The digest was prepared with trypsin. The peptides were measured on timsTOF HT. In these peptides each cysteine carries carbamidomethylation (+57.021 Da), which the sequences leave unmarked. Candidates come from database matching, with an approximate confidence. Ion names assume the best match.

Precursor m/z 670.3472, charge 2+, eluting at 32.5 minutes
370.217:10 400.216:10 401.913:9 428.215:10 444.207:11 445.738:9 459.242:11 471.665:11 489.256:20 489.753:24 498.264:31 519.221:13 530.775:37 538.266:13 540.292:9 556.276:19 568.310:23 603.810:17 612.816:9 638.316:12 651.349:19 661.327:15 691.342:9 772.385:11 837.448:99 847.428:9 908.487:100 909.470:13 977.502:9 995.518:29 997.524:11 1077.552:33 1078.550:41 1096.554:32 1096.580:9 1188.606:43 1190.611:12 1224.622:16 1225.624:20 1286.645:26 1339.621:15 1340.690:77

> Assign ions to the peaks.
mz,ion
400.216,b4
428.215,int. PAAST
445.738,b10-H2O 2+
489.256,b11-H2O 2+
489.753,b11-NH3 2+
498.264,b11 2+
556.276,y6-H2O
568.310,b6
603.810,b13-H2O 2+
612.816,b13 2+
651.349,b7-H2O
772.385,y8
837.448,b9
908.487,b10
977.502,b11-H2O
995.518,b11
1078.550,b12-H2O
1224.622,b13
1225.624,b13 13C

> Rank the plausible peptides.
KAEAPATPAASTQP
Estimated confidence: 99%

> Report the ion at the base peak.
m/z: 908.487 | Ion: b10 | Description: the first 10 residues (KAEAPATPAA), charge 1+

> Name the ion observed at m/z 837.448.
Peak at m/z 837.448, assigned b9: the first 9 residues (KAEAPATPA), charge 1+.

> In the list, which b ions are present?
b4, b6, b9, b10, b11 and b13.